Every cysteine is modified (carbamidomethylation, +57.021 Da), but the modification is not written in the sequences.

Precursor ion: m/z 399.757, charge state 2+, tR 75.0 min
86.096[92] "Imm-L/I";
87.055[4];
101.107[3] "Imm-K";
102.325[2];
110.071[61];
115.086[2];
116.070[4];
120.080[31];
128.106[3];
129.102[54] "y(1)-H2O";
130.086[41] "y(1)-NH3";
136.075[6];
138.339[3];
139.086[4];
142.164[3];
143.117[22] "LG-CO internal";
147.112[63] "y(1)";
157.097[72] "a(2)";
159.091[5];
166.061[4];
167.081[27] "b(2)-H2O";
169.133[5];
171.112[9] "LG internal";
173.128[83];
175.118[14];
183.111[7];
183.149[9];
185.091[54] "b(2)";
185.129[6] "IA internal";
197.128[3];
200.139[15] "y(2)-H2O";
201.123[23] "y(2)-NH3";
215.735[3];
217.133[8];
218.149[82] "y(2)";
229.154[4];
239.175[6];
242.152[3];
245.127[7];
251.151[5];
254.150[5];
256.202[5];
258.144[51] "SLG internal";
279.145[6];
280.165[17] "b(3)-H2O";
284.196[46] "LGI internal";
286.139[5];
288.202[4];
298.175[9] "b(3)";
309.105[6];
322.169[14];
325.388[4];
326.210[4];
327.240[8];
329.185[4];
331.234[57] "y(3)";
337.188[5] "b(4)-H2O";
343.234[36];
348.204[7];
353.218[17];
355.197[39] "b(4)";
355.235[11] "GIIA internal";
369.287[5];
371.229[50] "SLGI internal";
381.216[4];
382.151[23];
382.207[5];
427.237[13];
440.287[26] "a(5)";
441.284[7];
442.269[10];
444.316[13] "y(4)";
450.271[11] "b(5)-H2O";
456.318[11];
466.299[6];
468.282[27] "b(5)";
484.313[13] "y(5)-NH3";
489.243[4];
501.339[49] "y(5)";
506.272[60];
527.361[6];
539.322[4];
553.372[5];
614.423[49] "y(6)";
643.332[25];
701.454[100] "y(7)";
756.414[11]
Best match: PSLGIIAK
Match probability: 0.99
Modifications: none | Chemical formula: C37H67N9O10 | Calculated mass: 797.5011 Da | Protein: Carnitine O-palmitoyltransferase 1, liver isoform (CPT1A, P50416) | Neutral mass: 797.499 Da | Termini: one end was not made by the enzyme | Residues whose order the peaks leave open: none

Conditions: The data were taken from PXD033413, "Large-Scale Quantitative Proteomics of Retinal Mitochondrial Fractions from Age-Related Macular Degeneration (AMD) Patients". This one is from Homo sapiens. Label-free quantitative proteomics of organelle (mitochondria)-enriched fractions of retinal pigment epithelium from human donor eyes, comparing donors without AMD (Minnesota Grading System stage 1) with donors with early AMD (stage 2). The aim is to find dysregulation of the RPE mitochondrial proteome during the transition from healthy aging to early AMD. Experimental condition: material: retinal pigment epithelium, organelle-enriched fraction; clinical group: early AMD (Minnesota Grading System stage 2). Enzymatic digestion was performed using trypsin. Instrument: Orbitrap Fusion Lumos.